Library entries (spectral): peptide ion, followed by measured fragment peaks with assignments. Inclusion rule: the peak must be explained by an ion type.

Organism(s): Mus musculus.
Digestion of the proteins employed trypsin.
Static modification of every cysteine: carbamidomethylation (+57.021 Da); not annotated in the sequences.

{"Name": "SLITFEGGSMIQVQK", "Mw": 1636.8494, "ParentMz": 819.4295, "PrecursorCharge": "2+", "mzs": [201.1193, 277.1161, 415.2550, 485.2652, 502.2963, 544.3113, 562.3208, 612.3087, 615.3781, 673.3530, 710.3697, 730.3727, 746.4120, 805.4116, 810.9229, 816.4126, 833.4401, 890.4697, 947.4951, 1005.4720, 1076.5338, 1223.5908, 1324.6442], "intensities": [10, 10, 71, 20, 25, 10, 45, 12, 32, 11, 12, 17, 27, 11, 10, 13, 13, 40, 87, 13, 84, 35, 100], "ann": ["b2", "internal FE", "b4", "y4-NH3", "y4", "b5-H2O", "b5", "y11++", "y5", "b6-H2O", "y13-H2O++", "b7-H2O", "y6", "b8", "precursor-NH3++", "y7-NH3", "y7", "y8", "y9", "b10-H2O", "y10", "y11", "y12"]}
P(correct): 0.99

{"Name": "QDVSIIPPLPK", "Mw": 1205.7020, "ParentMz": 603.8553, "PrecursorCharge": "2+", "mzs": [412.1867, 454.2956, 551.3499, 594.8497, 638.3461, 664.4424, 864.5500, 963.6254, 1078.6458], "intensities": [6, 17, 100, 11, 23, 13, 15, 20, 11], "ann": ["b4-H2O", "y4", "y5", "precursor-H2O++", "b6-H2O", "y6", "y8", "y9", "y10"]}
P(correct): 0.99